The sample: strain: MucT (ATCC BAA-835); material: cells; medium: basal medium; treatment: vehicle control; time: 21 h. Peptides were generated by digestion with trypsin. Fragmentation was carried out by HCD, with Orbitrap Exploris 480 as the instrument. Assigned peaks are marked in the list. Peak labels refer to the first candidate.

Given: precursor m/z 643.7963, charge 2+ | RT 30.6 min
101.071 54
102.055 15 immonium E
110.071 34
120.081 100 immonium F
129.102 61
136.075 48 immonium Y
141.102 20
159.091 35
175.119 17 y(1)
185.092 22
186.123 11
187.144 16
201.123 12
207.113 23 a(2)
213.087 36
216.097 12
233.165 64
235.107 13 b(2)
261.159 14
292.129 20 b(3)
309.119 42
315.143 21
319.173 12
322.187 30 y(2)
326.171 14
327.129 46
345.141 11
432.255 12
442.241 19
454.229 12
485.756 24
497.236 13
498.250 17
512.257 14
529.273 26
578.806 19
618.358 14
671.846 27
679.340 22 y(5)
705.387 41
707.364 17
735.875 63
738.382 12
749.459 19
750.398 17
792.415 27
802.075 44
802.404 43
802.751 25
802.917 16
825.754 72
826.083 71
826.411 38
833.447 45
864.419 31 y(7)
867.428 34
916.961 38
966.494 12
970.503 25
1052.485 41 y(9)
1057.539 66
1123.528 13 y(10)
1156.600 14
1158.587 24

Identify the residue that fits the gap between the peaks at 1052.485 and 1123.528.
Measured gap 71.043 versus residue mass 71.037: a match to alanine (A).

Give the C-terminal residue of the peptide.
Residue: arginine (R).

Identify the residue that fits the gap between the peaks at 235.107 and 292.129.
The interval measures 57.022 and matches glycine (G), residue mass 57.021.

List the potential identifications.
YAGMNAIEDFR 99%

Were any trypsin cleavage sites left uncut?
None present.

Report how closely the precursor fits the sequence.
Referenced to the computed m/z of 643.7953, the error is +1.5 ppm.

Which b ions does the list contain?
b2 and b3.

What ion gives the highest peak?
For m/z 120.081, the assignment is immonium F: the immonium ion of phenylalanine.